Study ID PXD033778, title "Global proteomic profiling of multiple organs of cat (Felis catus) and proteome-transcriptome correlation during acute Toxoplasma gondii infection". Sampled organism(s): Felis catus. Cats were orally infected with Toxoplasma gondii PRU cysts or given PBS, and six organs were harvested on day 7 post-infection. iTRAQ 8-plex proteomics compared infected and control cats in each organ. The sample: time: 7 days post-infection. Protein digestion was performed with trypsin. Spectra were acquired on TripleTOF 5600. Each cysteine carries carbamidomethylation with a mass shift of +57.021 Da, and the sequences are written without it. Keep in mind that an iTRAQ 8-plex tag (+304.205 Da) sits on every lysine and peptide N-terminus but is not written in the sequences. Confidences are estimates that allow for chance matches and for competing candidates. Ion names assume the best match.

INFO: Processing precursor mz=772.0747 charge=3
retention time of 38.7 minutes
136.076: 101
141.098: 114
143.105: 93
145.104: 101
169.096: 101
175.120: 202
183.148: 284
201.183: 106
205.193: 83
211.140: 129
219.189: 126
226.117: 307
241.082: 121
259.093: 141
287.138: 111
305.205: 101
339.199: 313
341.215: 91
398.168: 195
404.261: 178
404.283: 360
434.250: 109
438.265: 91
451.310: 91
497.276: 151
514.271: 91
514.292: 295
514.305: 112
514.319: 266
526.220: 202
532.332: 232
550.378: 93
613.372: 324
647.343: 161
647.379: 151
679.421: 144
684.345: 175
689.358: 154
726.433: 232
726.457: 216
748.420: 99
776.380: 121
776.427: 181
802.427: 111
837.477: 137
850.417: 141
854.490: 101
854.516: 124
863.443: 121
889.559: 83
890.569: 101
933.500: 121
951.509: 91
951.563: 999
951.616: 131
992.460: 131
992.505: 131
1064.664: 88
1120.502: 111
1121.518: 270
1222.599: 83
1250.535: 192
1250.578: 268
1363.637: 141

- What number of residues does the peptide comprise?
  Peptide length = 17 residues.

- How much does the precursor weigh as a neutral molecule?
  2313.202 Da, which is the difference m/z − 1.00728 multiplied by 3.

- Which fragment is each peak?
  175.120	y1 +R
514.292	y4 +PIE
613.372	y5 +V
726.457	y6 +L
854.516	y7 +Q
951.563	y8 +P
1064.664	y9 +L
404.283	b1 +V
532.332	b2 +Q
647.379	b3 +D
776.427	b4 +E
863.443	b5 +S
992.505	b6 +E
1121.518	b7 +E
1250.578	b8 +E
1363.637	b9 +L
287.138	y2-NH3
497.276	y4-NH3
837.477	y7-NH3
748.420	a4

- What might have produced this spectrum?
  1) VQDESEEELPQLVPIER - very high